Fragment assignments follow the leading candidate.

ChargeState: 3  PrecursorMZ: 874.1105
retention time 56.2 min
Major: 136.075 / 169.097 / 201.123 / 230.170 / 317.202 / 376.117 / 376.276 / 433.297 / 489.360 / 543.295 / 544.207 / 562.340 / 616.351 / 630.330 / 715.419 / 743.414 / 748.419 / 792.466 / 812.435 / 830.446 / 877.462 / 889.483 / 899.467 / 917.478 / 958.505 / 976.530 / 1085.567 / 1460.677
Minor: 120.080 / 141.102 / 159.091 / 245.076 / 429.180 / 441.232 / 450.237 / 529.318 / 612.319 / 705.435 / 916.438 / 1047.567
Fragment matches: 376.276 y1 +K[TMT6plex] | 433.297 y2 +G | 562.340 y3 +E | 748.419 y4 +W | 877.462 y5 +E | 976.530 y6 +V | 1047.567 y7 +A | 317.202 b1 +[TMT6plex]-S | 543.295 b3 +PE | 630.330 b4 +S | 743.414 b5 +L | 830.446 b6 +S | 917.478 b7 +S | 1085.567 b9 +PA | 1460.677 b12 +MED | 612.319 b4-H2O | 812.435 b6-H2O | 899.467 b7-H2O | 715.419 a5 | 889.483 a7 | 141.102 PA-CO internal | 169.097 PA internal | 201.123 SL internal | 245.076 ED internal | 376.117 MED internal | 429.180 PAME internal | 544.207 PAMED internal | 159.091 immonium W | 230.170 cleaved tag
Peptide candidates:
#1 [TMT6plex]-SPESLSSPAMEDLAVEWEGK[TMT6plex], confident, 99%
Mods: a TMT 6/10/11-plex tag on the N-terminus and a TMT 6/10/11-plex tag on K20 | Explained intensity: 83% | Bond coverage: 15 of 19 | Measured neutral mass: 2619.310 Da | Order taken from the database: P2-E3, P8-A9, M10-D12

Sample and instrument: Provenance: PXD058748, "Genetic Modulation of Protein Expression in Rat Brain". The origin of the sample is Rattus norvegicus. The sample: material: whole brain. The enzyme used for digestion was trypsin. Run on Orbitrap Fusion, fragmented with HCD.